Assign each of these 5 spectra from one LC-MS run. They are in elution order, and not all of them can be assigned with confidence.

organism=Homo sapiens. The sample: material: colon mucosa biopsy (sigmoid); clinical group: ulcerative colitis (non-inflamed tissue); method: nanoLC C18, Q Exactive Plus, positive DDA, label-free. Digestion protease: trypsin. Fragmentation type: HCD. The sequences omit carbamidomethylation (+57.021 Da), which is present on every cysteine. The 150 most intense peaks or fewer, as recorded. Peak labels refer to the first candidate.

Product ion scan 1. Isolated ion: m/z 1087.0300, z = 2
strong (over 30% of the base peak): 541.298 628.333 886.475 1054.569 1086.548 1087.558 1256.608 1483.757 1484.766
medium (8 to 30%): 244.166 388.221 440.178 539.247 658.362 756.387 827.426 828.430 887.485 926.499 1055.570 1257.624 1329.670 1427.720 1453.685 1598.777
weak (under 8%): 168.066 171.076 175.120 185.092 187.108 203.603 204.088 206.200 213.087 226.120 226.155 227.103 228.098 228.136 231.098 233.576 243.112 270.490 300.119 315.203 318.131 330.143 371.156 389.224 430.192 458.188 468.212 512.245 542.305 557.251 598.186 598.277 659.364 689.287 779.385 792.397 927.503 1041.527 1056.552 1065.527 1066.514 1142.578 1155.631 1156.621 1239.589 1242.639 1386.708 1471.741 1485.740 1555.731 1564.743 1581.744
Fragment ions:
y5 541.30
y6 628.33
y12 1256.61
y2 244.17
y8 827.43
y9 926.50
y14-17 1453.69
y7 756.39
y15 1598.78
y8 iso1 828.43
b4-18 371.16
y11 1142.58
y10 1041.53
y3 315.20
b6-18 557.25
y12-17 1239.59
b5-18 458.19
b3 318.13
y5 iso1 542.31
b2 231.10
y15-17 1581.74
b3-18 300.12
internal PE 227.10
y9 iso1 927.50
y2-18 226.16
internal NTDV 430.19
internal SP 185.09
internal SV 187.11
internal VQ 228.14
b2-18 213.09
Peptide candidates:
1) TESASVQGR[Deamidated]NTDVAQSPEAPK [almost certain]
Mods: citrullination on R9
Precursor mass error: +7.3 ppm

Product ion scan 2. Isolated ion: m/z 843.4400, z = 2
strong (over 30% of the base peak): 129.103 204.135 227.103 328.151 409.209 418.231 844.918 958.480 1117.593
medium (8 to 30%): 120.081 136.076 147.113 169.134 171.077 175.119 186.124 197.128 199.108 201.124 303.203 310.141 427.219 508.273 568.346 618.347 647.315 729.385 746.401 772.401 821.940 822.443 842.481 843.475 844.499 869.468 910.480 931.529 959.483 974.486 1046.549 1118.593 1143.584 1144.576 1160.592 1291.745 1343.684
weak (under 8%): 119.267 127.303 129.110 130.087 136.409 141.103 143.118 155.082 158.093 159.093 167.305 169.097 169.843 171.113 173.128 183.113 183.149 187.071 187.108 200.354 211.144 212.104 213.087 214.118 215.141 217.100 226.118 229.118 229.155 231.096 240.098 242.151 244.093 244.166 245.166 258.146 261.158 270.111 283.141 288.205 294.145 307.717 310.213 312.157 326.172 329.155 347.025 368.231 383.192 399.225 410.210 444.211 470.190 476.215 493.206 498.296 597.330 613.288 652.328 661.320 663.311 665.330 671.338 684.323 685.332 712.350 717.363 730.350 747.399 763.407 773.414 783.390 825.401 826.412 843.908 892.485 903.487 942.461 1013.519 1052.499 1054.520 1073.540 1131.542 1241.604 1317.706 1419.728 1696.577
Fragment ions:
y1-18 129.10
y2 204.14
b4-18 409.21
internal PET 328.15
y4 418.23
b2 197.13
y3 303.20
b4 427.22
internal PET-18 310.14
a2 169.13
y7-17 729.39
y7 746.40
y6 618.35
b5-18 508.27
y1 147.11
y13-17 1343.68
y2-18 186.12
y11 1160.59
a4 399.23
y1-17 130.09
b7 712.35
internal PETVAD 613.29
b8 783.39
b3 326.17
y8 903.49
y7 iso1 747.40
b4-18 iso1 410.21
b6 597.33
y2-17 187.11
internal QSID 444.21
internal PET iso1 329.16
Peptide candidates:
1) VPETVADAR[Deamidated]QSIDVGK [almost certain]
Mods: citrullination on R9
Precursor mass error: +1.3 ppm

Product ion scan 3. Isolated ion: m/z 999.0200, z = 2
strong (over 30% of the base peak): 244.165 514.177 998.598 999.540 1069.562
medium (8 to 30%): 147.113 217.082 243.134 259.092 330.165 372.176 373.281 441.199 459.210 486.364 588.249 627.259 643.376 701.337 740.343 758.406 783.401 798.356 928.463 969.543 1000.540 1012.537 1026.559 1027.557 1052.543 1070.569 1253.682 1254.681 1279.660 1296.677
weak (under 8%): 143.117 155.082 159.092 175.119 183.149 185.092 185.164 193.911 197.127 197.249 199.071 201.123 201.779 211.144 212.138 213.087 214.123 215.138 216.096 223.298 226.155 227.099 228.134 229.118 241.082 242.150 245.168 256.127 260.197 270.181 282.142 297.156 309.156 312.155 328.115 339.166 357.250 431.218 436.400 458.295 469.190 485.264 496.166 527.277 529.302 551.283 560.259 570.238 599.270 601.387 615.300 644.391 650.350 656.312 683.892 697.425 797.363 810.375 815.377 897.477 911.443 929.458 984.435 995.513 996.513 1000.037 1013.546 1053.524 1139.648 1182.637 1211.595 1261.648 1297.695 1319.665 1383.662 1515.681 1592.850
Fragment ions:
y10 1069.56
y2 244.17
y10-17 1052.54
y10 iso1 1070.57
y7 758.41
internal LE 243.13
b4 459.21
b5 588.25
y9 1012.54
y6 643.38
b3 330.17
b8 928.46
internal LEE 372.18
y12 1296.68
y12-17 1279.66
y1 147.11
b4-18 441.20
b6 701.34
internal EE 259.09
b2 217.08
b7-17 798.36
y2-18 226.16
b8-17 911.44
y11 1182.64
internal DL-28 201.12
internal LEEL 485.26
internal LN 228.13
y9 iso1 1013.55
y9-17 995.51
y3 357.25
internal TL 215.14
internal DL 229.12
b7 815.38
y9-17 iso1 996.51
b5-18 570.24
y8-18 897.48
b3-18 312.16
y4 458.30
b7-18 797.36
a5 560.26
internal TL-18 197.13
internal EE-18 241.08
internal LP-28 183.15
y2 iso1 245.17
internal NT 216.10
internal GP 155.08
internal LP 211.14
b2-18 199.07
Peptide candidates:
1) TDLEELNLGPR[Deamidated]DANTLPK [almost certain]
Mods: citrullination on R11
Precursor mass error: +7.1 ppm

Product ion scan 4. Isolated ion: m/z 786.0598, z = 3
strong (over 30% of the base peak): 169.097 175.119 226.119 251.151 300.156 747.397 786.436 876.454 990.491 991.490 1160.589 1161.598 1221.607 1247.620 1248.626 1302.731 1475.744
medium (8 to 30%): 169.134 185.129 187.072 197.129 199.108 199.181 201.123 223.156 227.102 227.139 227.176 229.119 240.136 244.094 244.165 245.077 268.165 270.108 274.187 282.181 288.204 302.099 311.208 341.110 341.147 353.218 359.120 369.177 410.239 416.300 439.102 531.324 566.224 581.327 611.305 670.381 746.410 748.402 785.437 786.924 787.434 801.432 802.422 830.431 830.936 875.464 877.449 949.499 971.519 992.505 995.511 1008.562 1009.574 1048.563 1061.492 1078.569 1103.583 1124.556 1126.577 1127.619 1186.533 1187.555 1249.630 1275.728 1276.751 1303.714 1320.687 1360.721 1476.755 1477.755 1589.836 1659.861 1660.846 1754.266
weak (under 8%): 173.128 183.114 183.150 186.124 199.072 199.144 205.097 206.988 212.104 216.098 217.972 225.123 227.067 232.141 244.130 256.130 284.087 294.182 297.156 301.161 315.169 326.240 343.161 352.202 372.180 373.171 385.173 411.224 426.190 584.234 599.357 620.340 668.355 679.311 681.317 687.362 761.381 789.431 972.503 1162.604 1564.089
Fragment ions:
y8 990.49
y11 1247.62
y1 175.12
y10 1160.59
y8 iso1 991.49
y10 iso1 1161.60
y13 1475.74
internal AID 300.16
y11 iso1 1248.63
internal GPA 226.12
y7 876.45
y6 747.40
b3 244.09
internal PAIA 353.22
y13 iso1 1476.76
y3 416.30
internal PAI 282.18
b4 359.12
y9 1103.58
y12 1360.72
y15^2 830.43
y15^2 iso1 830.94
y11 iso2 1249.63
y15 1659.86
internal DGPA 341.15
y13 iso2 1477.76
internal GED 302.10
internal PAIAID 581.33
b7-18 566.22
y4 531.32
internal DGP 270.11
b4-18 341.11
y6 iso1 748.40
y10 iso2 1162.60
b8-18 679.31
b7 584.23
internal DLSG 373.17
a3 216.10
internal AID iso1 301.16
y5-17^2 315.17
internal GED-18 284.09
Peptide candidates:
1) GGEDGPAIAIDLSGINETN[Deamidated]DLKR [about even]
2) GGEDGPAIAIDLSGIN[Deamidated]ETNDLKR [about even]
The doubt is over which residue is modified.

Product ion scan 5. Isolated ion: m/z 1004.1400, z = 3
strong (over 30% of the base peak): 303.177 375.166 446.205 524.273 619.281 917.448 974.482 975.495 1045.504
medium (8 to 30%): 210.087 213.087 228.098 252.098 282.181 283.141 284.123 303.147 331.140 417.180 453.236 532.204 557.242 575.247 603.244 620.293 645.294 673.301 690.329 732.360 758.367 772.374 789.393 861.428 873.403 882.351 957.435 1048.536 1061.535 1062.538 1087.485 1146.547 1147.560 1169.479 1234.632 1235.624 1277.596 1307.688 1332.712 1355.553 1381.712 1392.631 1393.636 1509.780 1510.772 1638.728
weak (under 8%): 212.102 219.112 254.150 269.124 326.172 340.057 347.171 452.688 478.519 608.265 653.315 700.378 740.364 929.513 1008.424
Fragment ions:
y9 974.48
y2 303.18
y10 1045.50
y5 619.28
y8 917.45
y6 732.36
y11 1146.55
b6 690.33
y13 1392.63
y11 iso1 1147.56
b7-17 772.37
internal PDGFD 532.20
y13 iso1 1393.64
y12 1277.60
b7 789.39
internal APD 284.12
internal PDGF 417.18
y9-17 957.44
b6-17 673.30
internal NPA 283.14
internal PD 213.09
internal PAI 282.18
internal NP 212.10
Peptide candidates:
1) YMNPAIVAPDGFDIIDMTAGGQINSDQR via the M+1 peak [highly likely]
Mods: none